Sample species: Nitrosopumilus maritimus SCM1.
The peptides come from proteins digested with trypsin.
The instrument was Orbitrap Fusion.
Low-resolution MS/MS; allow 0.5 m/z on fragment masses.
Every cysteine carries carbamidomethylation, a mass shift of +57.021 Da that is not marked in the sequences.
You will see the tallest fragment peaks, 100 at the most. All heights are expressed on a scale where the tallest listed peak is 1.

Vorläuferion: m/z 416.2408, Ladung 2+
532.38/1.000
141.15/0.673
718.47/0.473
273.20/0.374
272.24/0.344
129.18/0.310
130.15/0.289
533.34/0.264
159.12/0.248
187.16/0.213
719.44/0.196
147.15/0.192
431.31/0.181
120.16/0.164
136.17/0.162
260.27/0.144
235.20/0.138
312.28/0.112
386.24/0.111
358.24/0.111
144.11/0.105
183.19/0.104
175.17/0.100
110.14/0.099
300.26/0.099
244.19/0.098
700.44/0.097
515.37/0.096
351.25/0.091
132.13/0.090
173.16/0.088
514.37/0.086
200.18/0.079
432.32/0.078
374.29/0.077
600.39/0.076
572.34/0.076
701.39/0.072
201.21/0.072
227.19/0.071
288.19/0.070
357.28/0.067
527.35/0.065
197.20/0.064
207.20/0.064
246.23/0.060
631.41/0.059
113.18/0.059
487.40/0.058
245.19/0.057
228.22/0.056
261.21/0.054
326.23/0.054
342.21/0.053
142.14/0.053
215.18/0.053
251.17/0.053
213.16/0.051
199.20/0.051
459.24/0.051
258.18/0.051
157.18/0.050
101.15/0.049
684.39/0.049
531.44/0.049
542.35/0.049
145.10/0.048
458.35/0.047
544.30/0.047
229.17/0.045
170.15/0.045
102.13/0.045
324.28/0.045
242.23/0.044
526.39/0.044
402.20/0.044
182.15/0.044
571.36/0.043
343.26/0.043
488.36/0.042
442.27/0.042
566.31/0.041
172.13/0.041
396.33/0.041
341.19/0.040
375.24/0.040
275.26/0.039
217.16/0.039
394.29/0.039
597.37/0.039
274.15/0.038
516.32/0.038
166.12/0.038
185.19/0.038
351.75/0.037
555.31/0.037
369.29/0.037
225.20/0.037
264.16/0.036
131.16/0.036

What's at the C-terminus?
Lysine, symbol K.

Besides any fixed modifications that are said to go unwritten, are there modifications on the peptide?
Nope.

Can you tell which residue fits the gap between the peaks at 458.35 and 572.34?
It works out to 113.99, which fits asparagine (N) (residue mass 114.04).

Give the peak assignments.
y1 (147.15); y2 (260.27); y3 (374.29); y4 (431.31); y5 (532.38); y6 (718.47); b2 (300.26); b4 (458.35); b5 (572.34); y1-H2O (129.18); y2-H2O (242.23); y3-NH3 (357.28); y5-H2O (514.37); y5-NH3 (515.37); y6-H2O (700.44); b5-NH3 (555.31); a2 (272.24); imm W (159.12); y5-NH3 13C (516.32); y5 13C (533.34); y6 13C (719.44)

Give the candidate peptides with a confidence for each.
{"IWTGNLK": "99%"}

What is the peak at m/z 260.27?
Ion: y2. m/z: 260.27. Corresponds to the last 2 residues (LK), charge 1+.